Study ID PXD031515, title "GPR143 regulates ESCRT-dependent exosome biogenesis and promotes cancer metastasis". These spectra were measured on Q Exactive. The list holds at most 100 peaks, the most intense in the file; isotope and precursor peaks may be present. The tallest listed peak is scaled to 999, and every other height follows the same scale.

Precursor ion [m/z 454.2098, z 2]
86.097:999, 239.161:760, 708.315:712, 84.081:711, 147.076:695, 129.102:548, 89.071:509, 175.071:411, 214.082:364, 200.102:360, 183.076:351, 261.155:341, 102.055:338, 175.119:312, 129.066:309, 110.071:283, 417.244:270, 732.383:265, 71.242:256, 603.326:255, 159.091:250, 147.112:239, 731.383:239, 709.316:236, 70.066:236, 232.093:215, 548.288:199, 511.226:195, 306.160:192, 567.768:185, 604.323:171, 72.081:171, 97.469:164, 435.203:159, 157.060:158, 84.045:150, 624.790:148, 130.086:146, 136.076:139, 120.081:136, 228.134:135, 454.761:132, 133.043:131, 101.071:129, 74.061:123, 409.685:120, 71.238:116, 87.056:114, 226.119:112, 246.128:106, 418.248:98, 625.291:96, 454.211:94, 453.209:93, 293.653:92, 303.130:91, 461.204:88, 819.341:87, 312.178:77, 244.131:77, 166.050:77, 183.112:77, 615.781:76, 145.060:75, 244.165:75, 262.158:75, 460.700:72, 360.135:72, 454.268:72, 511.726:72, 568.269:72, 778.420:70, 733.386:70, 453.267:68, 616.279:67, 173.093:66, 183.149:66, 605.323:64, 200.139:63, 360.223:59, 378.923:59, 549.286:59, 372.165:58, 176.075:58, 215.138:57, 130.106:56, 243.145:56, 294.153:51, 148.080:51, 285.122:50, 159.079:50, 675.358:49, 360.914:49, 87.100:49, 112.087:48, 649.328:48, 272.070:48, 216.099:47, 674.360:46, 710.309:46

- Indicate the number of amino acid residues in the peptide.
  Length: 7 residues.

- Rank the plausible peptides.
  AQC[Carbamidomethyl]LEMR (prob. 99%)

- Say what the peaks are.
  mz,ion
86.097,L/I immonium
708.315,y5
200.102,b2
183.076,b2-NH3
102.055,E immonium
175.119,y1
709.316,y5 isotope
548.288,y4
306.160,y2
435.203,y3
84.045,E-H2O immonium
133.043,C(cam) immonium
101.071,Q immonium
409.685,y6-H2O++
454.211,precursor++
819.341,y6-NH3
360.135,b3
549.286,y4 isotope
87.100,L/I immonium isotope
112.087,R-NH3 immonium
710.309,y5 2nd isotope

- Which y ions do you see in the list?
  y1, y2, y3, y4 and y5.

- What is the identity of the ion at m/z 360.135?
  The peak at m/z 360.135 belongs to b3, i.e. the first 3 residues (AQC), charge 1+.

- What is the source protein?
  Tetratricopeptide repeat protein 21B (TTC21B, Q7Z4L5), residues 185 to 191.

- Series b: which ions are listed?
  b2 and b3.